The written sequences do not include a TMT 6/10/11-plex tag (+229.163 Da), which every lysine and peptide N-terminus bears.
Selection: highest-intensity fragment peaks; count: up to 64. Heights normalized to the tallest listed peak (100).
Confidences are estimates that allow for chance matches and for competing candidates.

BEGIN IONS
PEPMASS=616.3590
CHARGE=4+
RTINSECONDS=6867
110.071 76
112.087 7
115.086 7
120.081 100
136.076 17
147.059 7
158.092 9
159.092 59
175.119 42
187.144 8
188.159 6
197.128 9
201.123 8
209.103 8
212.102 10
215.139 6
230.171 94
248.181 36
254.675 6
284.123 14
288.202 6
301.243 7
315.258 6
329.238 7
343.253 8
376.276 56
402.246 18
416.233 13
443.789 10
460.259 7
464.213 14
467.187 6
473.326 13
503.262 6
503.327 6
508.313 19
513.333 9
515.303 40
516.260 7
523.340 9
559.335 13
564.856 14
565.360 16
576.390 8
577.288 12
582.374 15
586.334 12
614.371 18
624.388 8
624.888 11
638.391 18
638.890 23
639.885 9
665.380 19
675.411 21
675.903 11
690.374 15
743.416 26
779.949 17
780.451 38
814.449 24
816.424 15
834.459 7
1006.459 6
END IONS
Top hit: ADVVEAWIADKETSLK - confident
Modifications: only the fixed ones
Calculated monoisotopic mass: 2461.4037 Da
Error: +1.3 ppm
Intensity explained: 33%
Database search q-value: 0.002
From protein: Spectrin alpha chain, erythrocytic 1 (SPTA1, P02549)
Protein's organism: Homo sapiens
Residues whose order the peaks leave open: A1-D2, W7-I8, K11-T13, S14-L15
Fragment ions:
m/z 230.171: cleaved tag
m/z 159.092: imm(W)
m/z 376.276: y1
m/z 515.303: b3
m/z 743.416: b5
m/z 814.449: b6
m/z 675.411: y8^2
m/z 614.371: b4
m/z 582.374: y6^2
m/z 416.233: b2
m/z 639.885: y7^2
m/z 576.390: y3

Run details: The sample material stems from Homo sapiens. Conditions of this sample: strain: HUDEP2; material: cells; mixed conditions: wild type and HBB knockout. The digest was prepared with trypsin. The peptide ions were fragmented by HCD; the mass spectrometer was LTQ Orbitrap.